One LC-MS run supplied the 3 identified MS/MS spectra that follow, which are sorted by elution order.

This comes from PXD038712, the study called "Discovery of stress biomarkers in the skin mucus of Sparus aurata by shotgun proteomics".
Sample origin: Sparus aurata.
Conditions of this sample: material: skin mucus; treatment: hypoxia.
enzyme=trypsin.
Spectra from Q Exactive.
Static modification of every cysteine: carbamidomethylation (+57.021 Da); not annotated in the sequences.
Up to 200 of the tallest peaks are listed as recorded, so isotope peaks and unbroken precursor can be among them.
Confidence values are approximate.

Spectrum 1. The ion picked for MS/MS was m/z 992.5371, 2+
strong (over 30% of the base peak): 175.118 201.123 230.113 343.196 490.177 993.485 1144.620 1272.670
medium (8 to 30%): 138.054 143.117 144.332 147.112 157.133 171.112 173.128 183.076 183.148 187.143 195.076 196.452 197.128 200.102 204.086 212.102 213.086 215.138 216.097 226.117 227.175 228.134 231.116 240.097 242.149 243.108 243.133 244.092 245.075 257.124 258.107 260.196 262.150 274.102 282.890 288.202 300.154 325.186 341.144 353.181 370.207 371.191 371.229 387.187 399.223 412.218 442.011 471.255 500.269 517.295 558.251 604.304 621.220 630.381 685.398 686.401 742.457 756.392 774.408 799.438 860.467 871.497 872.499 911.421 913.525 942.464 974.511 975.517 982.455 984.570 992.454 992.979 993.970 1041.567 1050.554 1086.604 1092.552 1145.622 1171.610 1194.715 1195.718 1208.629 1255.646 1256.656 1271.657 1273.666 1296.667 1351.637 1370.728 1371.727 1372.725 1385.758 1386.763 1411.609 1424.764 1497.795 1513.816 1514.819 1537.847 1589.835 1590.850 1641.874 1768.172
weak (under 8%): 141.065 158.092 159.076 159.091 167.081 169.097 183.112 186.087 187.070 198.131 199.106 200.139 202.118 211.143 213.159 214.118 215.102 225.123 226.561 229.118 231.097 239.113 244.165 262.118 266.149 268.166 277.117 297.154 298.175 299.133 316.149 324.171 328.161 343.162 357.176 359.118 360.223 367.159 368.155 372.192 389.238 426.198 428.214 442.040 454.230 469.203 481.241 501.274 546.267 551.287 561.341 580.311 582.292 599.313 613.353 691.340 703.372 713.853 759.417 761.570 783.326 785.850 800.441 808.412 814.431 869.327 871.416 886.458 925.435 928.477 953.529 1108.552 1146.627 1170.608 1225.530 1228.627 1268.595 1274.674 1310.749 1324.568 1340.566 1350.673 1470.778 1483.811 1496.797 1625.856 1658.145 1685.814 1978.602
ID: TQLQQLQGLNTELQELK
Certainty: 99%
Peaks accounted for: 230.113 [b(2)]; 1144.620 [y(10)]; 1272.670 [y(11)]; 343.196 [b(3)]; 370.207 [QLQ internal]; 1145.622 [y(10) isotope]; 1273.666 [y(11) isotope]; 1385.758 [y(12)]; 1256.656 [y(11)-NH3 isotope]; 1255.646 [y(11)-NH3]; 1386.763 [y(12) isotope]; 353.181 [ELQ-H2O internal]; 630.381 [y(5)]; 147.112 [y(1)]; 974.511 [y(8)]; 1514.819 [y(13) isotope]; 212.102 [b(2)-H2O]; 1513.816 [y(13)]; 500.269 [y(4)-NH3]; 213.086 [b(2)-NH3]; 975.517 [y(8) isotope]; 471.255 [b(4)]; 260.196 [y(2)]; 517.295 [y(4)]; 1208.629 [b(11)-NH3]; 371.229 [y(3)-H2O]; 325.186 [b(3)-H2O]; 860.467 [y(7)]; 371.191 [ELQ internal]; 231.116 [b(2) isotope]; 1497.795 [y(13)-NH3 isotope]; 1641.874 [y(14)]; 613.353 [y(5)-NH3]; 1496.797 [y(13)-NH3]; 1146.627 [y(10) 2nd isotope]; 599.313 [b(5)]; 389.238 [y(3)]; 582.292 [b(5)-NH3]; 1274.674 [y(11) 2nd isotope]; 454.230 [b(4)-NH3]; 501.274 [y(4)-NH3 isotope]; 202.118 [a(2)]; 759.417 [y(6)]

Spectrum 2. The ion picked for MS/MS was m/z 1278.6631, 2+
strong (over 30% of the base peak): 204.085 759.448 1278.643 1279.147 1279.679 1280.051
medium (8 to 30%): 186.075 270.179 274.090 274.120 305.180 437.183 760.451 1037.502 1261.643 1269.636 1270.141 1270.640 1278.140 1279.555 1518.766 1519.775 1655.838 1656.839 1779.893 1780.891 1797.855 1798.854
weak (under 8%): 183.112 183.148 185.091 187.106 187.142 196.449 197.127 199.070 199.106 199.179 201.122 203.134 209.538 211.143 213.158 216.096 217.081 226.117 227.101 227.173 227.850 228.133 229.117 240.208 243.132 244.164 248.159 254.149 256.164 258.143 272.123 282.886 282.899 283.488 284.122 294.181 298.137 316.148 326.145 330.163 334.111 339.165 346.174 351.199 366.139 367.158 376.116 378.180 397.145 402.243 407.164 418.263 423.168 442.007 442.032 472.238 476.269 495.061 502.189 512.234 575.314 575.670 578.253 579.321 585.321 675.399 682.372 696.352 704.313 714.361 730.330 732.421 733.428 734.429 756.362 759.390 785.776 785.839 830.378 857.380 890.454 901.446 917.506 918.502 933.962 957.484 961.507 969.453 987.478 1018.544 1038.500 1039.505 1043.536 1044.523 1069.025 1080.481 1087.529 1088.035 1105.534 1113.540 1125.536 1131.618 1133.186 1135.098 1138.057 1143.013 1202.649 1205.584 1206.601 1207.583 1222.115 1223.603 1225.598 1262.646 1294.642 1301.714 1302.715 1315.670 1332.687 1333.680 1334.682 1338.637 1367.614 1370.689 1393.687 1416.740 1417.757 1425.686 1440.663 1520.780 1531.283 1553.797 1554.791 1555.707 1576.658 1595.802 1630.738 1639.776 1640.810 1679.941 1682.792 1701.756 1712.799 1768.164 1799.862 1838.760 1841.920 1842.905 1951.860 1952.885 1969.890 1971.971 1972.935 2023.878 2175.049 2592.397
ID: GLVISGYSPEHDVAGISDPFLQVR
Certainty: 99%
Peaks accounted for: 1279.147 [parent(2+) isotope]; 1278.643 [parent(2+)]; 759.448 [y(6)]; 760.451 [y(6) isotope]; 1798.854 [b(18) isotope]; 1779.893 [y(16)]; 1270.640 [parent-H2O(2+) 2nd isotope]; 1270.141 [parent-H2O(2+) isotope]; 1780.891 [y(16) isotope]; 270.179 [b(3)]; 1269.636 [parent-H2O(2+)]; 1797.855 [b(18)]; 1799.862 [b(18) 2nd isotope]; 1131.618 [y(10)]; 1087.529 [y(20)(2+)]; 1202.649 [y(11)]; 1301.714 [y(12)]; 1416.740 [y(13)]; 1554.791 [y(14) isotope]; 933.962 [y(17)(2+)]; 1553.797 [y(14)]; 1088.035 [y(20)(2+) isotope]; 258.143 [ISG internal]; 1425.686 [b(14)]; 759.390 [b(8)-H2O]; 1595.802 [b(16)]; 890.454 [y(16)(2+)]; 402.243 [y(3)]; 961.507 [y(8)]; 1302.715 [y(12) isotope]; 1069.025 [b(21)-H2O(2+)]; 316.148 [ISD internal]; 228.133 [VAG internal]; 578.253 [PEHDV internal]; 298.137 [ISD-H2O internal]

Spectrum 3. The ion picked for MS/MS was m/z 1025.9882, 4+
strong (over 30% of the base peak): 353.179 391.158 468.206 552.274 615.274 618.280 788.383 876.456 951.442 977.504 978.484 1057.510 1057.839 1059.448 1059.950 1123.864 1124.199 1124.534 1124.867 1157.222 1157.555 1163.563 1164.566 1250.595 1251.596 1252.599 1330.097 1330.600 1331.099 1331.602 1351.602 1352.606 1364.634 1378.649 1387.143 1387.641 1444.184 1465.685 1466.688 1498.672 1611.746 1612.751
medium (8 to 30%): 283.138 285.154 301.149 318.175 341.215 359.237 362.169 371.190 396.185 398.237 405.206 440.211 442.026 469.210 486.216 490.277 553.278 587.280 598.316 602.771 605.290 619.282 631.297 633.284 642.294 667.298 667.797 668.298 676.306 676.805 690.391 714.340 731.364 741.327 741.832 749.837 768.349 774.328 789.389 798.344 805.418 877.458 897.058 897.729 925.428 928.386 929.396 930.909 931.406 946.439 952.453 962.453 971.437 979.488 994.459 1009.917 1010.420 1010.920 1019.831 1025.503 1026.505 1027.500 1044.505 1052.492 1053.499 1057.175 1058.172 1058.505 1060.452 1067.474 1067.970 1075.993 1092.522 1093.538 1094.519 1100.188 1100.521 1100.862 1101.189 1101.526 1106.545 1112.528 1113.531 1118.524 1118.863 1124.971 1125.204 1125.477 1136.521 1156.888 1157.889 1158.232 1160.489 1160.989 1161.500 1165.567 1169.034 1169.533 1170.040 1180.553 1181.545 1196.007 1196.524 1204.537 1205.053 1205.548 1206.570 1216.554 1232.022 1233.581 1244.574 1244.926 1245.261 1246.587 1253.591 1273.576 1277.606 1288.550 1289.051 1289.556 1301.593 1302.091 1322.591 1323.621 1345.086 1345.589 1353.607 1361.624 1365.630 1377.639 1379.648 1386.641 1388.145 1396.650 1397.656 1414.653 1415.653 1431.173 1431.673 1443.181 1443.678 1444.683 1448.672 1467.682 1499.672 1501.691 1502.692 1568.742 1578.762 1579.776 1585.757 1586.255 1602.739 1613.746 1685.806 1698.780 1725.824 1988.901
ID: EIQDFVAEGGGLLIGGHAWYWAQTHSGQNPLTDFSGNK
Certainty: 90%
Peaks accounted for: 468.206 [b(4)-H2O]; 1330.600 [y(24)(2+) isotope]; 1331.099 [y(24)(2+) 2nd isotope]; 1330.097 [y(24)(2+)]; 1124.199 [y(32)(3+) isotope]; 1124.534 [y(32)(3+) 2nd isotope]; 978.484 [y(9)]; 1387.143 [y(25)(2+) isotope]; 1157.555 [y(33)(3+) 2nd isotope]; 1057.510 [b(20)(2+)]; 1124.867 [y(32)(3+) 3rd isotope]; 353.179 [b(3)-H2O]; 1123.864 [y(32)(3+)]; 1331.602 [y(24)(2+) 3rd isotope]; 1387.641 [y(25)(2+) 2nd isotope]; 1157.222 [y(33)(3+) isotope]; 1364.634 [y(13)]; 1444.184 [y(26)(2+) 2nd isotope]; 391.158 [QDF internal]; 552.274 [y(5)]; 615.274 [b(5)-H2O]; 1204.537 [y(21)(2+)]; 1157.889 [y(33)(3+) 3rd isotope]; 486.216 [b(4)]; 1100.862 [y(31)(3+) 2nd isotope]; 1100.521 [y(31)(3+) isotope]; 979.488 [y(9) isotope]; 405.206 [y(4)]; 1302.091 [y(23)(2+) isotope]; 1277.606 [y(12)]; 667.298 [y(6)]; 1365.630 [y(13) isotope]; 1443.678 [y(26)(2+) isotope]; 768.349 [y(7)]; 1386.641 [y(25)(2+)]; 1169.533 [y(20)(2+) isotope]; 469.210 [b(4)-H2O isotope]; 1092.522 [y(10)]; 1443.181 [y(26)(2+)]; 1388.145 [y(25)(2+) 3rd isotope]; 1057.175 [y(30)(3+)]; 1301.593 [y(23)(2+)]; 1501.691 [y(14)]; 994.459 [y(18)(2+)]; 1502.692 [y(14) isotope]; 318.175 [y(3)]; 553.278 [y(5) isotope]; 633.284 [b(5)]; 362.169 [DFV internal]; 962.453 [y(26)(3+)]; 1725.824 [y(33)-H2O(2+)]; 1067.474 [y(19)-NH3(2+)]; 668.298 [y(6) isotope]; 1170.040 [y(20)(2+) 2nd isotope]; 1100.188 [y(31)(3+)]; 1169.034 [y(20)(2+)]; 1067.970 [y(19)-NH3(2+) isotope]; 1101.189 [y(31)(3+) 3rd isotope]; 1602.739 [y(15)]; 1156.888 [y(33)(3+)]; 371.190 [b(3)]; 1075.993 [y(19)(2+)]; 605.290 [a(5)]; 285.154 [GGGL internal]; 341.215 [GGLL internal]; 971.437 [b(9)-H2O]; 301.149 [y(3)-NH3]; 1444.683 [y(26)(2+) 3rd isotope]; 714.340 [b(6)-H2O]; 1377.639 [y(25)-H2O(2+)]
Likely also present: CPHALDFSTSNELHMDYVMAAANLYAQTYGLPGSSDR, charge 4, m/z 1026.46; its peaks: 618.280 [y(6)]; 731.364 [y(7)]; 788.383 [y(8)]; 928.386 [b(8)]; 951.442 [y(9)]; 1052.492 [y(10)]; 1180.553 [y(11)]; 1251.596 [y(12)]; 1414.653 [y(13)]